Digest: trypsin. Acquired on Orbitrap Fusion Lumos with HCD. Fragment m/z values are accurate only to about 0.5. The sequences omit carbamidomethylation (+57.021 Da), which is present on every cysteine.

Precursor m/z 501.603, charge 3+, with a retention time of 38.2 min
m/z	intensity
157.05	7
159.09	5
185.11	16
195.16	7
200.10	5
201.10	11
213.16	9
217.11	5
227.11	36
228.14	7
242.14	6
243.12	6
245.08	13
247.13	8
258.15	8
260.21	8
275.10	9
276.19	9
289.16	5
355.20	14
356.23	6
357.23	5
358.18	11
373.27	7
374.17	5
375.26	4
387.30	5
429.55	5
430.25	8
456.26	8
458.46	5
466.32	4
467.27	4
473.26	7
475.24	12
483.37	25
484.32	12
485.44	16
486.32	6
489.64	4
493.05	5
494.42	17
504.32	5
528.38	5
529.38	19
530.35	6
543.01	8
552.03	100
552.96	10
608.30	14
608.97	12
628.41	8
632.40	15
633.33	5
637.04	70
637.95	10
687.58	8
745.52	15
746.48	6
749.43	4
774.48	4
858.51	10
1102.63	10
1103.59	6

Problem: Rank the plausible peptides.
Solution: ETGIDELIKEVEK, probability 0.99

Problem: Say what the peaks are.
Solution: b_4++ = 201.10; b_2-H2O = 213.16; y_2-H2O = 258.15; a_3 = 260.21; y_2 = 276.19; y_3-NH3 = 358.18; y_7++ = 430.25; y_8-H2O++ = 485.44; y_8++ = 494.42; y_4 = 504.32; y_9++ = 552.03; y_10++ = 608.30; y_5 = 632.40; y_5 isotope = 633.33; y_11++ = 637.04; y_12++ = 687.58; y_6 = 745.52; y_6 isotope = 746.48; y_7 = 858.51; y_9 = 1102.63; y_9 isotope = 1103.59

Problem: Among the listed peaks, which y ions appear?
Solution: y2, y4, y5, y6, y7, y8, y9, y10, y11 and y12.

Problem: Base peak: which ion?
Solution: m/z 552.03 is due to y_9++, that is, the last 9 residues (DELIKEVEK), charge 2+.